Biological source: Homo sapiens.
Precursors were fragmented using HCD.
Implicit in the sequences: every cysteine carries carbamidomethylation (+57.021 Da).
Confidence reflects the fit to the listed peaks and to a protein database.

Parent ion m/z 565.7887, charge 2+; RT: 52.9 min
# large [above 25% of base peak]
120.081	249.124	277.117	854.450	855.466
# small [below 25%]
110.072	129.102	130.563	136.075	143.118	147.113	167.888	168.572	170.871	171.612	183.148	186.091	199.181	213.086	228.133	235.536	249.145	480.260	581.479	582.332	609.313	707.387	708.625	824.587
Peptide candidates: {"FEFVQWFK": 0.98}
Backbone bonds with an ion: 4 of 7; Protein: Microtubule-associated protein RP/EB family member 1 (MAPRE1, Q15691); Organism: Homo sapiens; Measured neutral mass: 1129.563 Da; Residues whose order the peaks leave open: F1-E2, V4-Q5, W6-F7
What each peak is: [(147.113, "y1 +K"), (480.260, "y3 +WF"), (707.387, "y5 +VQ"), (854.450, "y6 +F"), (277.117, "b2 +FE"), (129.102, "y1-H2O"), (249.124, "a2"), (228.133, "internal VQ"), (120.081, "immonium F")]